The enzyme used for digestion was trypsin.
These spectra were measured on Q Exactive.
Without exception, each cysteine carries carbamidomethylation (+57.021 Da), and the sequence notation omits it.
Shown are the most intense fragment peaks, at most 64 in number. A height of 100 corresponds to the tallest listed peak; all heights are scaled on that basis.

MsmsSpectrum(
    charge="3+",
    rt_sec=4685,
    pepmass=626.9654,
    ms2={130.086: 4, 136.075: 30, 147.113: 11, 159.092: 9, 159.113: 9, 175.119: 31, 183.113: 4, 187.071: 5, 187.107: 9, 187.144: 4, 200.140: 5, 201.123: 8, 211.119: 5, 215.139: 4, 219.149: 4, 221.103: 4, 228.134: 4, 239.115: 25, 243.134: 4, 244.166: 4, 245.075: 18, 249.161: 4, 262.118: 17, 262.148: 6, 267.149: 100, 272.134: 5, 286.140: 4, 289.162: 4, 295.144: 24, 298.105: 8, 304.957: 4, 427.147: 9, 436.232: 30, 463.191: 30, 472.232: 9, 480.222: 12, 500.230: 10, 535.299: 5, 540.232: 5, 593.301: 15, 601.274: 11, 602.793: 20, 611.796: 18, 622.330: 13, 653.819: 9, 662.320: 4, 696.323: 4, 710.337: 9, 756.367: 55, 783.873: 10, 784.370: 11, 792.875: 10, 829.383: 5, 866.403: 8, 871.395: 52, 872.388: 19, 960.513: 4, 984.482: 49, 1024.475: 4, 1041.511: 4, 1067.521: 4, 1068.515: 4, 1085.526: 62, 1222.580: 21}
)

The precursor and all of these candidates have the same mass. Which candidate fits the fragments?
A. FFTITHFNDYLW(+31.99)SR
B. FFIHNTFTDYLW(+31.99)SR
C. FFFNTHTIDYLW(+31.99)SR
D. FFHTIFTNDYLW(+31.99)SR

It is C, FFFNTHTIDYLW(+31.99)SR. Matched fragment ions of the b and y series: 9 for A, 9 for B, 14 for C and 9 for D.

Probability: 90%
Ions assigned: immonium Y (136.075), immonium W (159.092), y(1) (175.119), internal TI-CO (187.144), internal TH-CO (211.119), internal TI (215.139), internal TH-H2O (221.103), internal TH (239.115), internal FN (262.118), y(2) (262.148), a(2) (267.149), b(2) (295.144), y(3)-NH3 (463.191), y(3) (480.222), y(4) (593.301), y(9)-H2O++ (602.793), y(9)++ (611.796), y(10)++ (662.320), y(11)-H2O++ (710.337), y(5) (756.367), y(12)-H2O++ (783.873), y(12)-H2O++ iso1 (784.370), y(12)++ (792.875), y(13)++ (866.403), y(6) (871.395), y(7) (984.482), y(8)-H2O (1067.521), y(8) (1085.526), y(9) (1222.580)